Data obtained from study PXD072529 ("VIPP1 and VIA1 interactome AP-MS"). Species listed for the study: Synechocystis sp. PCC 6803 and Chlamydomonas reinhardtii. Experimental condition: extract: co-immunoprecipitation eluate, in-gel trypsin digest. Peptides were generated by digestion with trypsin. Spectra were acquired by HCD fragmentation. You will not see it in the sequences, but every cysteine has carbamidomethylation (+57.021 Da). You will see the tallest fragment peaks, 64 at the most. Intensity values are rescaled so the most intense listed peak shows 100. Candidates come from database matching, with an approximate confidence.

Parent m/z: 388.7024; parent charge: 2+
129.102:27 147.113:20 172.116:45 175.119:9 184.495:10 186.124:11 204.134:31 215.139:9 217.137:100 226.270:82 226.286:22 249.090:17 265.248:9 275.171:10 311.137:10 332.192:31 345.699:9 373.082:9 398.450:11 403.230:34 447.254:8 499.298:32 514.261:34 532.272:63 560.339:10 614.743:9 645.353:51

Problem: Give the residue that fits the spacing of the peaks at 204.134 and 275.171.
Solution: The spacing comes out at 71.037. That corresponds to alanine (A), residue mass 71.037.

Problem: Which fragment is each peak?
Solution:
- y(1), 147.113
- y(2), 204.134
- y(3), 275.171
- y(4), 332.192
- y(5), 403.230
- y(6), 532.272
- y(7), 645.353
- y(1)-H2O, 129.102
- y(2)-H2O, 186.124
- y(6)-H2O, 514.261
- a(2), 217.137

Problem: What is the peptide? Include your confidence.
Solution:
  MLEAGAGK	0.99

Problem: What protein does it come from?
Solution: UDP-3-O-acyl-N-acetylglucosamine deacetylase (CHLRE_16g653350v5, A0A2K3CSZ9, Chlamydomonas reinhardtii), residues 158 to 165.

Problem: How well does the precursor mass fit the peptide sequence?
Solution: That is an error of +0.5 ppm, since the calculated m/z is 388.7022.